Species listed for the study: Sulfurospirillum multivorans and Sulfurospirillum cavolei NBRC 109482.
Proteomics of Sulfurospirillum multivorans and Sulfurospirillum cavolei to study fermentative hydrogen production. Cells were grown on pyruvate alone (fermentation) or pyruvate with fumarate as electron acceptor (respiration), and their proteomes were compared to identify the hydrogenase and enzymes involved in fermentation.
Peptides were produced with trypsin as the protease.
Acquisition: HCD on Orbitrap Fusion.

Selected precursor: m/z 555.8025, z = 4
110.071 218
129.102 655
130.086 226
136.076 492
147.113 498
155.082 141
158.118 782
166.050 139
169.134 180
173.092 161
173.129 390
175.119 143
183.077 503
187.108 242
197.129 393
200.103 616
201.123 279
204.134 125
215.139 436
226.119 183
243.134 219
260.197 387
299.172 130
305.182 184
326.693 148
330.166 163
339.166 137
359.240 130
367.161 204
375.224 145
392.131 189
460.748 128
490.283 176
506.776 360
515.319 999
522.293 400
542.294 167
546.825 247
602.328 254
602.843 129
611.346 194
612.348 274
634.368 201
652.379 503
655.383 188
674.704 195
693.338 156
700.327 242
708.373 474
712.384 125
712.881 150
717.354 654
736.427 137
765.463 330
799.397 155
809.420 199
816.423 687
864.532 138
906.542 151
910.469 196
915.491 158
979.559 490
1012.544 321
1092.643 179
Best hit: AQADKEGVSLEIDVIHPLTGK
Certainty: 99%
Formula: C97H162N26O33
Calculated mass: 2219.1798 Da
Precursor error: +0.5 ppm
Matched intensity: 50%
Backbone bonds with an ion: 14 of 20
Protein: Leucine--tRNA ligase (leuS, A0AA86E033)
Species: Sulfurospirillum multivorans
Neutral mass: 2219.181 Da
Residues whose order the peaks leave open: A1-Q2, A3-D4, K5-G7, S9-L10, P17-L18
Peak labels:
* 147.113 = y(1)
* 204.134 = y(2)
* 305.182 = y(3)
* 515.319 = y(5)
* 652.379 = y(6)
* 326.693 = y(6)++
* 765.463 = y(7)
* 864.532 = y(8)
* 979.559 = y(9)
* 490.283 = y(9)++
* 1092.643 = y(10)
* 546.825 = y(10)++
* 611.346 = y(11)++
* 612.348 = y(17)+++
* 200.103 = b(2)
* 700.327 = b(7)
* 799.397 = b(8)
* 129.102 = y(1)-H2O
* 130.086 = y(1)-NH3
* 187.108 = y(2)-NH3
* 201.123 = y(4)-NH3++
* 634.368 = y(6)-H2O
* 183.077 = b(2)-NH3
* 197.129 = int(LT-H2O)
* 215.139 = int(LT)
* 243.134 = int(LE)
* 330.166 = int(SLE)
* 110.071 = H immonium
Another precursor seems to contribute: GSVQAVLPVVDNEAIR/3 at m/z 556.31, with y(1) 175.119, y(3) 359.240, b(6) 542.294, y(5) 602.328, b(7) 655.383, y(6) 717.354, y(7) 816.423, y(8) 915.491, y(9) 1012.544